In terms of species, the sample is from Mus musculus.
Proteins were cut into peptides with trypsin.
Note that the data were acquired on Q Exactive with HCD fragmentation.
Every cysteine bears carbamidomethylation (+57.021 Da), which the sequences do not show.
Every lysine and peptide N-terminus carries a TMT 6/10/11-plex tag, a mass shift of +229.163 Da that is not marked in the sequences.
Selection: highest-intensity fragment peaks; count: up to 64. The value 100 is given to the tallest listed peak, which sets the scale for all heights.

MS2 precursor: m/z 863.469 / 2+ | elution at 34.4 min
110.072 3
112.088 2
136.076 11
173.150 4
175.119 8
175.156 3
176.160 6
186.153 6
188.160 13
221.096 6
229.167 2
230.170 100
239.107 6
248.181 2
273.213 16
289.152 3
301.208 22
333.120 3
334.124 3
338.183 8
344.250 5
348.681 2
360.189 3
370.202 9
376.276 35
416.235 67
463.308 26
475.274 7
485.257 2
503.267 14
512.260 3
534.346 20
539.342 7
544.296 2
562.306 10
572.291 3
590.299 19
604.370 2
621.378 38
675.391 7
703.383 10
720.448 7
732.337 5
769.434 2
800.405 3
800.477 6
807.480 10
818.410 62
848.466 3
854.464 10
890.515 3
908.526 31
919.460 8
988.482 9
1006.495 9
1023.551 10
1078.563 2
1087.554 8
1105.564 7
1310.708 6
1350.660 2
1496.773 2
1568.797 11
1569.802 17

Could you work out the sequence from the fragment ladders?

Precursor: m/z 863.469; charge: 2+; neutral mass: 1724.923 Da.

With water plus a proton (19.018) as the starting point, the y ladder from the C-terminus reads:
y1 376.276: +357.258 = K(+229.16)
y2 463.308: +87.032 = S
y3 534.346: +71.038 = A
y4 621.378: +87.032 = S
y5 720.448: +99.070 = V
y6 807.480: +87.032 = S
y7 908.526: +101.046 = T
y8 1023.551: +115.025 = D
y 1310.708: +287.157 = maybe M + R; order not shown
Delta mass, final y ion to intact peptide (MH+): 415.22 = maybe W, or A + D, or E + G, after taking off the terminal +229.16; order not shown

b ladder as read from the N-terminus, with a proton (1.007) as the base:
b1 301.208: +300.201 = A with the terminal +229.16
b2 416.235: +115.027 = D
b3 503.267: +87.032 = S
b4 590.299: +87.032 = S
b5 703.383: +113.084 = L/I
b6 818.410: +115.027 = D
b7 919.460: +101.050 = T
b8 1006.495: +87.035 = S
b9 1105.564: +99.069 = V
b 1350.660: +245.096 = maybe M + N; order not shown
From the final b ion to the full peptide (MH+, water subtracted): 357.26 = K(+229.16)

The match is the peptide ADSSLDTSVSASK. Its calculated mass is 1724.920 Da. The masses do not tell L from I, so that choice is not read from the ladders.

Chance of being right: 0.99
Matched peaks: y1+ +K 376.276; y2+ +S 463.308; y3+ +A 534.346; y4+ +S 621.378; y5+ +V 720.448; y6+ +S 807.480; y7+ +T 908.526; y8+ +D 1023.551; y11+ +SSL 1310.708; b1+ +A 301.208; b2+ +D 416.235; b3+ +S 503.267; b4+ +S 590.299; b5+ +L 703.383; b6+ +D 818.410; b7+ +T 919.460; b8+ +S 1006.495; b9+ +V 1105.564; b12+ +SAS 1350.660; y7-H2O+ 890.515; b3-H2O+ 485.257; b4-H2O+ 572.291; b6-H2O+ 800.405; b8-H2O+ 988.482; b9-H2O+ 1087.554; a1+ 273.213; a3+ 475.274; a4+ 562.306; a5+ 675.391; parent-H2O++ 854.464; cleaved tag 230.170